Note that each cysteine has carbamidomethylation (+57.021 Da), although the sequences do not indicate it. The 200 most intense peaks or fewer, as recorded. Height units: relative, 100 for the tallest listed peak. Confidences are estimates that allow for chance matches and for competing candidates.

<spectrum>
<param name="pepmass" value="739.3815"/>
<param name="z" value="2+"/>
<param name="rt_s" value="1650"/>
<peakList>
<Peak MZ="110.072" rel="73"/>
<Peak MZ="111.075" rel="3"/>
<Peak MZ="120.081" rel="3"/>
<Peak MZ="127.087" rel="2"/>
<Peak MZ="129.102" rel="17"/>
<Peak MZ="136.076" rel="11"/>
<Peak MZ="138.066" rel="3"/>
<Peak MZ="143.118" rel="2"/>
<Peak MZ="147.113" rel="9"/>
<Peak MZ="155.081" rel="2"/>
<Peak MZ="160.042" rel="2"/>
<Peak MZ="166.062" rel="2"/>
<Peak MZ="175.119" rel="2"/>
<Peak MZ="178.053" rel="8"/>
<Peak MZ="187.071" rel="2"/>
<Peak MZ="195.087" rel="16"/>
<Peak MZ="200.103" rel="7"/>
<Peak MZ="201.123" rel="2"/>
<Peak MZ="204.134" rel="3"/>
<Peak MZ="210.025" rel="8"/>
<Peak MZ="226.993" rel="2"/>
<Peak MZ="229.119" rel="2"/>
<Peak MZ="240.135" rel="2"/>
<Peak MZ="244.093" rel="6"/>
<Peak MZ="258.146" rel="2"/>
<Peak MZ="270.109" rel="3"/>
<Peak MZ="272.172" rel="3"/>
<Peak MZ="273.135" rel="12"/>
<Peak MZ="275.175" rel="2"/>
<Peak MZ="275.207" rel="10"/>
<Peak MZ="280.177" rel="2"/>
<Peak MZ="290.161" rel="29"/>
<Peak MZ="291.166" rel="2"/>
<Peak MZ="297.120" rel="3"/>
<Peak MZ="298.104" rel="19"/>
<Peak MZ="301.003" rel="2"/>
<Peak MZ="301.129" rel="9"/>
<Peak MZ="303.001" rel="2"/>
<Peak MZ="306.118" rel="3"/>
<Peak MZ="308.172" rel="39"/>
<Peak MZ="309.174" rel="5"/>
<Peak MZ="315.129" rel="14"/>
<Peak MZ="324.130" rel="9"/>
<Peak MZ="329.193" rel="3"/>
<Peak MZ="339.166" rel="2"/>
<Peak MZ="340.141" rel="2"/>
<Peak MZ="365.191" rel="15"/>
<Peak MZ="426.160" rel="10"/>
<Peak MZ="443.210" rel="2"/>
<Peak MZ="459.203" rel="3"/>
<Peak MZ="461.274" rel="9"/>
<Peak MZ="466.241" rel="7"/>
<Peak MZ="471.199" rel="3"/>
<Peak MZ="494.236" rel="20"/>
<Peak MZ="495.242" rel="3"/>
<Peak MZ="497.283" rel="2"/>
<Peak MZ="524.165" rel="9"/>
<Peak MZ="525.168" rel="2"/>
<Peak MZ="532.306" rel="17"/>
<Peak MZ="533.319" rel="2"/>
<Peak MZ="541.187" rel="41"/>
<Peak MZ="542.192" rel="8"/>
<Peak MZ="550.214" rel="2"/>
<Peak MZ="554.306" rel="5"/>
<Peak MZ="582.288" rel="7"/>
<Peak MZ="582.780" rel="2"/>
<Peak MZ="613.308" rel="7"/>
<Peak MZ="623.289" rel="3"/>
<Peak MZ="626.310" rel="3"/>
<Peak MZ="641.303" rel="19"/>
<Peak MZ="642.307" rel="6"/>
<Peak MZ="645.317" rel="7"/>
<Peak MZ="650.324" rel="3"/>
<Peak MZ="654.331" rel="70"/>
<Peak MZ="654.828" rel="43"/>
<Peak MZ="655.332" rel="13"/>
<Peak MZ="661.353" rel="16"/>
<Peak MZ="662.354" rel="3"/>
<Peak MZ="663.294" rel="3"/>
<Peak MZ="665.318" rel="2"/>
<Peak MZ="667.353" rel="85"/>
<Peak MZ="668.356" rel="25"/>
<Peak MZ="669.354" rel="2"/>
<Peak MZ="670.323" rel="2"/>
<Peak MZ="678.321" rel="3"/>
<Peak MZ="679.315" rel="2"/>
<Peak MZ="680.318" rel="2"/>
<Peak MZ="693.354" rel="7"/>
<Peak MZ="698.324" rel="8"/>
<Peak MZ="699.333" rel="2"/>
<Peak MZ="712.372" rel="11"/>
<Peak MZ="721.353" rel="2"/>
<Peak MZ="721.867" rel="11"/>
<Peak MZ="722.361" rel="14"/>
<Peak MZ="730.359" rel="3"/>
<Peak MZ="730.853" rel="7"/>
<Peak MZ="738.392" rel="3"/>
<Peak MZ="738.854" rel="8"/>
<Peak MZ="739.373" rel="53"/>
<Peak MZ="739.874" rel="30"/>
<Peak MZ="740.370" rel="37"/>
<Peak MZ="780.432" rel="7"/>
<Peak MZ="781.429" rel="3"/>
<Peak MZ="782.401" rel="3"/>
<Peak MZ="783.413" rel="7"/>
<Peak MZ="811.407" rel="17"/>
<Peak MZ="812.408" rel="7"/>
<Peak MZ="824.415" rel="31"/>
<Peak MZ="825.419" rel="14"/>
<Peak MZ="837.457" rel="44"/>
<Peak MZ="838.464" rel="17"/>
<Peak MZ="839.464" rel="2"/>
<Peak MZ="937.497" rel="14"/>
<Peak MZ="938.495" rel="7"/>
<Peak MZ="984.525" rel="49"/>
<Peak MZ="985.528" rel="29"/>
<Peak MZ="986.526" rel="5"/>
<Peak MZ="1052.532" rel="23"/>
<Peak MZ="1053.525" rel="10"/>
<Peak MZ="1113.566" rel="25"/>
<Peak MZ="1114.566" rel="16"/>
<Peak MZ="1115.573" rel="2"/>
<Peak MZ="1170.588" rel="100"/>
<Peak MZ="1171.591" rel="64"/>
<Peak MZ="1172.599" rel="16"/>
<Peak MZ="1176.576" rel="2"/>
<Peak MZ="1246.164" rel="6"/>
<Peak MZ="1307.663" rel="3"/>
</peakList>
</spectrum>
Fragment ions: 175.119 y(1)+ +R; 272.172 y(2)+ +P; 329.193 y(3)+ +G; 497.283 y(5)+ +PA; 554.306 y(6)+ +G; 667.353 y(7)+ +P[Oxidation]; 780.432 y(8)+ +L; 837.457 y(9)+ +G; 984.525 y(10)+ +F; 1113.566 y(11)+ +E; 1170.588 y(12)+ +G; 654.331 y(13)++ +H; 308.172 b(3)+ +GLH; 365.191 b(4)+ +G; 494.236 b(5)+ +E; 641.303 b(6)+ +F; 698.324 b(7)+ +G; 811.407 b(8)+ +L; 650.324 y(7)-NH3+; 645.317 y(13)-H2O++; 290.161 b(3)-H2O+; 623.289 b(6)-H2O+; 143.118 a(2)+; 280.177 a(3)+; 466.241 a(5)+; 613.308 a(6)+; 783.413 a(8)+; 127.087 internal GP-CO; 155.081 internal GP; 187.071 internal GE; 195.087 internal HG; 306.118 internal HGE-H2O; 324.130 internal HGE; 339.166 internal P[Oxidation]GPA; 471.199 internal HGEF; 110.072 imm. H; 120.081 imm. F; 111.075 imm. H isotope; 291.166 b(3)-H2O+ isotope; 309.174 b(3)+ isotope; 495.242 b(5)+ isotope; 642.307 b(6)+ isotope; 654.828 y(13)++ isotope; 655.332 y(13)++ 2nd isotope; 668.356 y(7)+ isotope; 669.354 y(7)+ 2nd isotope; 699.333 b(7)+ isotope; 781.429 y(8)+ isotope; 812.408 b(8)+ isotope; 838.464 y(9)+ isotope; 839.464 y(9)+ 2nd isotope; 985.528 y(10)+ isotope; 986.526 y(10)+ 2nd isotope; 1114.566 y(11)+ isotope; 1115.573 y(11)+ 2nd isotope; 1171.591 y(12)+ isotope; 1172.599 y(12)+ 2nd isotope
Candidates: {"GLHGEFGLP[Oxidation]GPAGPR": 0.90}
Molecular formula: C66H100N20O19 | Theoretical neutral mass: 1476.7474 Da | Error: +0.7 ppm | Cleavages seen: 12 of 14 | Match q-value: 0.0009 | Species: Homo sapiens

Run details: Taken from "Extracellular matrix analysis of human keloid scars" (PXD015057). Organism: Homo sapiens. The sample: material: dermis (de-epithelialized skin); extract: 0.5 M sodium chloride (loosely bound ECM fraction). Proteins were proteolysed with trypsin. Spectra were acquired on Q Exactive.